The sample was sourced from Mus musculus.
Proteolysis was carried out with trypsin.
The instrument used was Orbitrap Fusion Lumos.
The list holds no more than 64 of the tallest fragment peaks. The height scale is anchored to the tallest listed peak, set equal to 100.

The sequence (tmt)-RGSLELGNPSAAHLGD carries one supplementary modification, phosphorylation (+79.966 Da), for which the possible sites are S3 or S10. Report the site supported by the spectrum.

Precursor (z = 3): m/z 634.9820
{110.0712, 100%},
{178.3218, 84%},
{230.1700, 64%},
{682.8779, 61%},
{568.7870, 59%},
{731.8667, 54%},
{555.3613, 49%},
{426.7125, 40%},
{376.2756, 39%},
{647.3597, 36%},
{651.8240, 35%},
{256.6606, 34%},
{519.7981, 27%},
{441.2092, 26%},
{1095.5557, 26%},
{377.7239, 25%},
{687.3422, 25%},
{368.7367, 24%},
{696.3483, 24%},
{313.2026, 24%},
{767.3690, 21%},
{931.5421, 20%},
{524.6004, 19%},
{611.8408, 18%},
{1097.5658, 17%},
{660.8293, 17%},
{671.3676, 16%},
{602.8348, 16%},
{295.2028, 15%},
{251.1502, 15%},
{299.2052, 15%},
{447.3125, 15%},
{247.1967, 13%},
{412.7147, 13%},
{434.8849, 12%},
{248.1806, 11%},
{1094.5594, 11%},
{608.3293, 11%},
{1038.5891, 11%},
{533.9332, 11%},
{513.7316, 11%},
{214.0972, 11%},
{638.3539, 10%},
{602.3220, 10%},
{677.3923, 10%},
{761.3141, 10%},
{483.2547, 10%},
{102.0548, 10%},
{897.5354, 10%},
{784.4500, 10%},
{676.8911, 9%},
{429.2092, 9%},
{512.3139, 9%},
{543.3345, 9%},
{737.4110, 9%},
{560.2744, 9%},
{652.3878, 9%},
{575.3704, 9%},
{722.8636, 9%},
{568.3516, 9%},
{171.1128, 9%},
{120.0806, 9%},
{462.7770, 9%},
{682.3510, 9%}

The site of modification is S3; the peptide is (tmt)-RGS(ph)LELGNPSAAHLGD. The observation of b5^2+ at 426.7125, b8^2+ at 568.7870 and y8 at 767.3690 is consistent with S3 and inconsistent with S10.

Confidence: very strong
Peaks accounted for: immonium E (102.0548) | immonium H (110.0712) | internal LG (171.1128) | tag ion (230.1700) | internal HL (251.1502) | b3-H3PO4^2+ (256.6606) | b4-H3PO4^2+ (313.2026) | b5-H3PO4^2+ (377.7239) | b5^2+ (426.7125) | y4 (441.2092) | b7-H3PO4^2+ (462.7770) | b6^2+ (483.2547) | b3-H3PO4 (512.3139) | b8-H3PO4^2+ (519.7981) | b8-NH3^2+ (560.2744) | b8^2+ (568.7870) | prec-H3PO4^3+ (602.3220) | b10-H3PO4^2+ (611.8408) | b11-H3PO4^2+ (647.3597) | b10-H2O^2+ (651.8240) | b10^2+ (660.8293) | b12-H3PO4^2+ (682.8779) | b11-H2O^2+ (687.3422) | b11^2+ (696.3483) | b12-H2O^2+ (722.8636) | b12^2+ (731.8667) | y8 (767.3690) | b8-H3PO4 (1038.5891)